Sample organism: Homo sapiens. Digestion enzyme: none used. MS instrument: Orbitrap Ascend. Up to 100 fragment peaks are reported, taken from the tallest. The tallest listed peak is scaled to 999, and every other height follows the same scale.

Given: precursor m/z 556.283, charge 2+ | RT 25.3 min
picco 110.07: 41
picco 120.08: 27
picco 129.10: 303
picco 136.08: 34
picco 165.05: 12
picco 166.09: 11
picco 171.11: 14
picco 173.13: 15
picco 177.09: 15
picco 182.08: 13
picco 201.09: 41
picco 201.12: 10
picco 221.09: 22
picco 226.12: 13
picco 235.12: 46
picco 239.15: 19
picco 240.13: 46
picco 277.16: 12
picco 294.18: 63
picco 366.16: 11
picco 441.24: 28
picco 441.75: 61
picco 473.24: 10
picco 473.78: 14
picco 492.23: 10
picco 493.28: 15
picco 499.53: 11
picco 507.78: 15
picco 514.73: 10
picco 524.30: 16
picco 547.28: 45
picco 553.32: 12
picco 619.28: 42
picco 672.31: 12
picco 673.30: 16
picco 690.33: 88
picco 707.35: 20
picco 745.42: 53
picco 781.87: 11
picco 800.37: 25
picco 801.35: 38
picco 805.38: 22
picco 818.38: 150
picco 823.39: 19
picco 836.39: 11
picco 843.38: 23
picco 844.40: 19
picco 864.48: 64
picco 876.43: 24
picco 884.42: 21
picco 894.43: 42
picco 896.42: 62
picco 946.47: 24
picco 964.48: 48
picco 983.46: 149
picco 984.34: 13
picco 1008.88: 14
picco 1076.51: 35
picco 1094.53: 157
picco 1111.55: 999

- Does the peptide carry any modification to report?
  Modifications to report: none.

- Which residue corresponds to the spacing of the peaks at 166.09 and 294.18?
  The spacing comes out at 128.09. That corresponds to lysine (K), residue mass 128.09.

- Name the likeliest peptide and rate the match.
  KSSGQMAQKF (99%)

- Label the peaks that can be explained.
  - 166.09: y1+ +F
- 294.18: y2+ +K
- 493.28: y4+ +AQ
- 896.42: y8+
- 983.46: y9+ +S
- 492.23: y9++
- 619.28: b6+
- 690.33: b7+ +A
- 818.38: b8+ +Q
- 277.16: y2-NH3+
- 672.31: b7-H2O+
- 673.30: b7-NH3+
- 800.37: b8-H2O+
- 801.35: b8-NH3+
- 547.28: parent-H2O++
- 1111.55: parent+
- 120.08: Imm-F

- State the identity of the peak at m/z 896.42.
  The peak at m/z 896.42 belongs to y8+, i.e. the last 8 residues (SGQMAQKF), charge 1+.

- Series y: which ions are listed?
  y1, y2, y4, y8 and y9.

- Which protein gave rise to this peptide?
  Kinesin-like protein KIF20B (KIF20B, Q96Q89), residues 104 to 113.